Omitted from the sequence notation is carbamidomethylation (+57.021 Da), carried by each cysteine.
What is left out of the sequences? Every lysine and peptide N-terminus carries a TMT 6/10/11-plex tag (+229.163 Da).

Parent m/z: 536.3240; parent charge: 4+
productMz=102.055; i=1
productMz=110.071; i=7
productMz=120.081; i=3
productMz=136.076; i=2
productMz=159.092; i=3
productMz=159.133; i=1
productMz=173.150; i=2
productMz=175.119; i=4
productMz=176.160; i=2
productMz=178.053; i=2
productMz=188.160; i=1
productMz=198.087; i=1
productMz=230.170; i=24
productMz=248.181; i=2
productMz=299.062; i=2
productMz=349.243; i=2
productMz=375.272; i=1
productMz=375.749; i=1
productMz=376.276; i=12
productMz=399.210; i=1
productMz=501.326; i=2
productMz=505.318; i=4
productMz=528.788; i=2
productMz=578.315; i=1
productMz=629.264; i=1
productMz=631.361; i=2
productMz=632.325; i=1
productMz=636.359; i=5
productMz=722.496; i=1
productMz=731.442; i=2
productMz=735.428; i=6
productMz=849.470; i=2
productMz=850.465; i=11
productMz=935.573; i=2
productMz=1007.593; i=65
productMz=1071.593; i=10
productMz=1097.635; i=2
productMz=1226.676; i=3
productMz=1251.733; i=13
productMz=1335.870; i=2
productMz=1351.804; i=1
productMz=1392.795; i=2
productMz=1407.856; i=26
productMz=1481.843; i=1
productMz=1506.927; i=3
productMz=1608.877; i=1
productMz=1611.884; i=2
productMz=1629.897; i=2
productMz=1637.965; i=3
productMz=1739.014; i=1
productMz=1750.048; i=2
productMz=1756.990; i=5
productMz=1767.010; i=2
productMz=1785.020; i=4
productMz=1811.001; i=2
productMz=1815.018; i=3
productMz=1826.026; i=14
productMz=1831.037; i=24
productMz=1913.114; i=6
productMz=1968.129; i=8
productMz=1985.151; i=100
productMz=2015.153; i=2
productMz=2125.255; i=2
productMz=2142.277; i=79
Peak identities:
376.276 → y1 +K
505.318 → y2 +E
636.359 → y3 +M
735.428 → y4 +V
1392.795 → y8
1750.048 → y9 +K
375.749 → b2(2+) +YK
935.573 → b4 +AN
1407.856 → b6 +KD
1506.927 → b7 +V
1637.965 → b8 +M
1767.010 → b9 +E
722.496 → a2
1739.014 → a9
2142.277 → precursor
102.055 → imm(E)
136.076 → imm(Y)
230.170 → intact tag
Best match: YKANKDVMEK
Posterior probability: 99%
Close rivals: none close
Mods: only the fixed ones
Chemical formula: C85[13C]16H168N18[15N]4O25S
Precursor mass error: -1.0 ppm
Explained intensity: 35%
Backbone bonds with an ion: 7 of 9
Taxon: Homo sapiens
Observed mass: 2141.267 Da
Residues the ladder does not order: A3-N4, K5-D6

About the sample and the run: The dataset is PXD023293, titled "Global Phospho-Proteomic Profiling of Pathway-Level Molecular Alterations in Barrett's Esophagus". Sample organism: Homo sapiens. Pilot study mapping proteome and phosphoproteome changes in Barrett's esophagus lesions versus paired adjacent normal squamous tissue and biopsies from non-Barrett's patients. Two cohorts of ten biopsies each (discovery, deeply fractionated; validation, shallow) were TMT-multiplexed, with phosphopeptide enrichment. The sample: material: esophageal biopsy; multiplexed: Barrett's esophagus, paired adjacent normal and non-Barrett's control biopsies. Proteolysis was carried out with trypsin. Acquisition was done on Q Exactive HF-X. Peaks come from MaxQuant's processed lists, in which most multiply charged fragments are given as 1+.